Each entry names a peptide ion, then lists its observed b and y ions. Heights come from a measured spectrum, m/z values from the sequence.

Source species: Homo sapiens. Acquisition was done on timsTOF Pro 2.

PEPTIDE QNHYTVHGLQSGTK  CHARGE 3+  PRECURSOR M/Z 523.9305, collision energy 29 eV
690.378;100 "y7"
414.222;82 "y8++"
463.756;51 "y9++"
664.341;51 "y12++"
633.357;50 "y6"
248.160;49 "y2"
392.214;45 "y4"
1190.616;44 "y11"
661.815;41 "b12++"
514.280;39 "y10++"
440.707;36 "b7++"
543.231;34 "b4"
743.347;34 "b6"
644.279;31 "b5"
712.339;29 "b13++"
721.363;22 "y13++"
595.812;21 "y11++"
305.182;21 "y3"
520.273;21 "y5"
525.759;20 "b9++"
380.168;8 "b3"
827.437;8 "y8"

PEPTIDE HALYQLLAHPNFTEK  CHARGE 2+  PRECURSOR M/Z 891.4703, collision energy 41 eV
209.103;100 "b2"
322.187;78 "b3"
1056.547;71 "y9"
613.309;60 "b5"
735.367;53 "y6"
485.251;45 "b4"
943.463;34 "y8"
872.426;33 "y7"
276.155;30 "y2"
726.393;30 "b6"
839.477;27 "b7"
1047.573;27 "b9"
524.271;26 "y4"

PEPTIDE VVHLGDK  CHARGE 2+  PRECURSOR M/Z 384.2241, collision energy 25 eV
432.245;100 "y4"
668.373;76 "y6"
569.304;64 "y5"
319.161;49 "y3"
336.203;36 "b3"

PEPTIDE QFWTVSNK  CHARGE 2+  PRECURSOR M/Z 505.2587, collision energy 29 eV
348.188;100 "y3"
548.304;89 "y5"
447.256;61 "y4"
261.156;60 "y2"
734.383;58 "y6"
462.214;51 "b3"
881.452;48 "y7"
749.362;43 "b6"

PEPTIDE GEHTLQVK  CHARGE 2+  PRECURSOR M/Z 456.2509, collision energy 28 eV
666.321;100 "b6"
324.130;73 "b3"
588.372;72 "y5"
425.178;41 "b4"
246.181;31 "y2"
538.262;28 "b5"
487.324;26 "y4"
374.240;20 "y3"
725.430;19 "y6"
765.389;16 "b7"

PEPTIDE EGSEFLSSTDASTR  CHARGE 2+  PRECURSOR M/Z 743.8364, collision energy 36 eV
937.458;100 "y9"
663.298;51 "b6"
824.374;46 "y8"
403.146;45 "b4"
737.342;43 "y7"
549.263;42 "y5"
274.103;36 "b3"
550.214;24 "b5"
1213.570;22 "y11"
1084.527;10 "y10"

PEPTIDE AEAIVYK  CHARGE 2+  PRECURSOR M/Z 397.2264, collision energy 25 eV
593.366;100 "y5"
409.245;87 "y3"
310.176;60 "y2"
272.124;49 "b3"
722.408;42 "y6"
522.329;37 "y4"
201.087;24 "b2"
385.208;16 "b4"

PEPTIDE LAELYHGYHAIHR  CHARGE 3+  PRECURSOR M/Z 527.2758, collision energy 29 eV
577.286;100 "y9++"
633.828;91 "y10++"
733.868;91 "y12++"
495.754;57 "y8++"
496.299;56 "y4"
698.349;54 "y11++"
427.225;48 "y7++"
853.443;30 "y7"
634.825;29 "b11++"
703.354;28 "b12++"
578.283;27 "b10++"
542.764;26 "b9++"
633.358;23 "y5"
796.421;23 "y6"
1153.565;22 "y9"
990.502;21 "y8"
425.262;14 "y3"
314.171;12 "b3"
727.377;11 "b6"
474.235;6 "b8++"
947.462;6 "b8"
312.178;6 "y2"

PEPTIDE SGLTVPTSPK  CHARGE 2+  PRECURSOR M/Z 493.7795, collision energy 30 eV
529.298;100 "y5"
628.366;55 "y6"
729.414;35 "y7"
359.193;26 "b4"
258.145;18 "b3"
432.245;16 "y4"
244.166;13 "y2"
842.498;11 "y8"
331.198;10 "y3"
899.520;3 "y9"
458.261;3 "b5"

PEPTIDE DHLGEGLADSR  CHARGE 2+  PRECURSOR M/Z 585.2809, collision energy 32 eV
253.093;100 "b2"
804.385;76 "y8"
552.241;63 "b5"
561.299;56 "y5"
448.215;52 "y4"
262.151;48 "y2"
366.177;47 "b3"
917.469;46 "y9"
618.321;40 "y6"
747.363;40 "y7"
377.178;34 "y3"
722.347;17 "b7"
423.199;12 "b4"
908.411;12 "b9"
609.263;10 "b6"